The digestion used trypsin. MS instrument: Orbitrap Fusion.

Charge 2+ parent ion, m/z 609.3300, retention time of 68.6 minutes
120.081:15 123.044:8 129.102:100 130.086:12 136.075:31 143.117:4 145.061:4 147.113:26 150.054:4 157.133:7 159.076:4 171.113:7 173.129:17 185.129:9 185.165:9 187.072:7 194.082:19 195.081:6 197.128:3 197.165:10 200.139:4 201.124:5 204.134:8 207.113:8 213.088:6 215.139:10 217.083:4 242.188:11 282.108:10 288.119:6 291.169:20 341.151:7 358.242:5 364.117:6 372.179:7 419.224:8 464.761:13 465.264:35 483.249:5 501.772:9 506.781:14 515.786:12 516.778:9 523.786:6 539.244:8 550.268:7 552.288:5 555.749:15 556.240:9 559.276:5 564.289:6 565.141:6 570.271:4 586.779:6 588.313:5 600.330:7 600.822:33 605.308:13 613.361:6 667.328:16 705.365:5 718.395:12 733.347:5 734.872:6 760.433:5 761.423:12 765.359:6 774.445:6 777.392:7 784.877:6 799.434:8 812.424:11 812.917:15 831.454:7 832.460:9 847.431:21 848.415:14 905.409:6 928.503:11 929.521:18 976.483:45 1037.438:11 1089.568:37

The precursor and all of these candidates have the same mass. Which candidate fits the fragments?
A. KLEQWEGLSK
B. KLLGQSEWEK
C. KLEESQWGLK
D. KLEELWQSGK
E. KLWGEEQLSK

D, sequence KLEELWQSGK. Matched b and y ions by option: 5 for A, 4 for B, 6 for C, 12 for D and 4 for E.

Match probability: 99%
Fragment matches: y1-H2O = 129.10 | y1-NH3 = 130.09 | y1 = 147.11 | y2 = 204.13 | b2 = 242.19 | y3 = 291.17 | int. LEE = 372.18 | y4 = 419.22 | b4-NH3 = 483.25 | p-H2O^2 = 600.33 | p-NH3^2 = 600.82 | y5 = 605.31 | b5 = 613.36 | y6 = 718.40 | b6 = 799.43 | y7 = 847.43 | y8 = 976.48 | y9 = 1089.57